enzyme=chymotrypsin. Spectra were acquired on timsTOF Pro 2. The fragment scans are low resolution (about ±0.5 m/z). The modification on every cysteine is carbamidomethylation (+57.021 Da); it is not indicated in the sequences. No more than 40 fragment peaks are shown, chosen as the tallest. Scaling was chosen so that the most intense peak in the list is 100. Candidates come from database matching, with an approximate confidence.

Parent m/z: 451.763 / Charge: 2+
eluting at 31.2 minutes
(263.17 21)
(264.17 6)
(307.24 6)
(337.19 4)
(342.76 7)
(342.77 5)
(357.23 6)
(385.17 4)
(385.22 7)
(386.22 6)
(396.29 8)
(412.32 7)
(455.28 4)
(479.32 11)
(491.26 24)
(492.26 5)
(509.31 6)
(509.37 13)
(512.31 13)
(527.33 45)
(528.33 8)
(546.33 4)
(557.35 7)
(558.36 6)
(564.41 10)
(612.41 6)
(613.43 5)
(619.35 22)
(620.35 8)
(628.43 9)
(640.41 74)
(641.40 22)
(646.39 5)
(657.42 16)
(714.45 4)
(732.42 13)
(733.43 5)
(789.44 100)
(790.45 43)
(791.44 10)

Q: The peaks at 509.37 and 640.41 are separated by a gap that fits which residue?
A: Difference 131.04, in line with methionine (M) (residue mass 131.04).

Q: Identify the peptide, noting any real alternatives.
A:
- IGLKPMPF 99%

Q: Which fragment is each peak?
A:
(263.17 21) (y2)
(264.17 6) (?)
(307.24 6) (?)
(337.19 4) (?)
(342.76 7) (?)
(342.77 5) (?)
(357.23 6) (?)
(385.17 4) (?)
(385.22 7) (?)
(386.22 6) (?)
(396.29 8) (?)
(412.32 7) (b4)
(455.28 4) (?)
(479.32 11) (?)
(491.26 24) (y4)
(492.26 5) (?)
(509.31 6) (?)
(509.37 13) (b5)
(512.31 13) (?)
(527.33 45) (?)
(528.33 8) (?)
(546.33 4) (?)
(557.35 7) (?)
(558.36 6) (?)
(564.41 10) (?)
(612.41 6) (a6)
(613.43 5) (?)
(619.35 22) (y5)
(620.35 8) (y5 iso1)
(628.43 9) (?)
(640.41 74) (b6)
(641.40 22) (b6 iso1)
(646.39 5) (?)
(657.42 16) (?)
(714.45 4) (y6-H2O)
(732.42 13) (y6)
(733.43 5) (y6 iso1)
(789.44 100) (y7)
(790.45 43) (y7 iso1)
(791.44 10) (?)

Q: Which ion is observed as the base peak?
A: The peak at m/z 789.44 belongs to y7, i.e. the last 7 residues (GLKPMPF), charge 1+.

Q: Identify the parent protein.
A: Poly(rC)-binding protein 4 (PCBP4, P57723), residues 358 to 365.